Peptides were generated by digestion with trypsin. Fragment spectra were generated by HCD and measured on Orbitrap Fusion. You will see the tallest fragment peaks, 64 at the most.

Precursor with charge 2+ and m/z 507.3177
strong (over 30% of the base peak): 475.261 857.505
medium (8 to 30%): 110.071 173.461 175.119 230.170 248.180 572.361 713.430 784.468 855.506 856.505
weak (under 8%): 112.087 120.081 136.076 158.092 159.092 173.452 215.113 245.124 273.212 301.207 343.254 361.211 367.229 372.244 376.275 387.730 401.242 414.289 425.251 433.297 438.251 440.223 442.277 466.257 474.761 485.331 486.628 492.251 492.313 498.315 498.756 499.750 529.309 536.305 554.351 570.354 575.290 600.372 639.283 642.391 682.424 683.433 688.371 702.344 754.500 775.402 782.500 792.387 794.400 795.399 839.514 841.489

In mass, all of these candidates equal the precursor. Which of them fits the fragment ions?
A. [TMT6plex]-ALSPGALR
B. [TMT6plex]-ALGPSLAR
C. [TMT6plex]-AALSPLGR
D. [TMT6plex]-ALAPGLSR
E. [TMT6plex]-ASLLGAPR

C, namely [TMT6plex]-AALSPLGR.

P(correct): 99%
Marked peaks: 175.119 [y1], 442.277 [y4], 529.309 [y5], 642.391 [y6], 713.430 [y7], 301.207 [b1], 372.244 [b2], 485.331 [b3], 572.361 [b4], 782.500 [b6], 839.514 [b7], 158.092 [y1-NH3], 215.113 [y2-NH3], 425.251 [y4-NH3], 554.351 [b4-H2O], 273.212 [a1], 754.500 [a6], 498.315 [precursor-H2O 2+], 112.087 [R-NH3 immonium], 230.170 [intact tag]